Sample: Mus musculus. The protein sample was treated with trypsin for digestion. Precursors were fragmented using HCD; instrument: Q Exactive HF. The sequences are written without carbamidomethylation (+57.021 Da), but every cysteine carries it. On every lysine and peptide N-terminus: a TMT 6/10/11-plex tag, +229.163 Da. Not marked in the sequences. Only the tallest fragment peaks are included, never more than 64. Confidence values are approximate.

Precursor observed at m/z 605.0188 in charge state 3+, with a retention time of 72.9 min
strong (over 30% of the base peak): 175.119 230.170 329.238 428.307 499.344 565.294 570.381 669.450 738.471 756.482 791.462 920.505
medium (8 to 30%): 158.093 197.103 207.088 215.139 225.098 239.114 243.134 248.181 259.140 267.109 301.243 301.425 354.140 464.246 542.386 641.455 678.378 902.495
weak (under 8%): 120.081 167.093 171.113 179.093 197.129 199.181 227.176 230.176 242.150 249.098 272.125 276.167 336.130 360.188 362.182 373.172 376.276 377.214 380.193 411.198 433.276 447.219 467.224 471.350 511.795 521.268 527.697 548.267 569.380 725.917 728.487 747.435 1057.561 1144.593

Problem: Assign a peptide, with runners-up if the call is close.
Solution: VVAAVSHELITSTTR 99%

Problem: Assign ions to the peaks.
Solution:
* 570.38 = b4
* 499.34 = b3
* 756.48 = b6
* 669.45 = b5
* 791.46 = y7
* 565.29 = y5
* 428.31 = b2
* 230.17 = tag ion
* 175.12 = y1
* 920.51 = y8
* 329.24 = b1
* 738.47 = b6-H2O
* 678.38 = y6
* 267.11 = int(HE)
* 225.10 = int(SH)
* 197.10 = int(SH-CO)
* 301.24 = a1
* 354.14 = int(SHE)
* 259.14 = y2-NH3
* 158.09 = y1-NH3
* 464.25 = y4
* 239.11 = int(HE-CO)
* 641.46 = a5
* 542.39 = a4
* 215.14 = int(IT)
* 902.50 = y8-H2O
* 207.09 = int(SH-H2O)
* 243.13 = int(EL)
* 548.27 = y5-NH3
* 362.18 = int(HEL-H2O)
* 360.19 = y3-NH3
* 1144.59 = y10
* 249.10 = int(HE-H2O)
* 197.13 = int(IT-H2O)
* 447.22 = y4-NH3
* 511.80 = b8 2+
* 276.17 = y2
* 728.49 = a6
* 336.13 = int(SHE-H2O)
* 380.19 = int(HEL)
* 171.11 = int(VA)
* 471.35 = a3
* 199.18 = int(LI-CO)
* 242.15 = int(VAA)
* 467.22 = int(SHEL)
* 377.21 = y3
* 227.18 = int(LI)
* 1057.56 = y9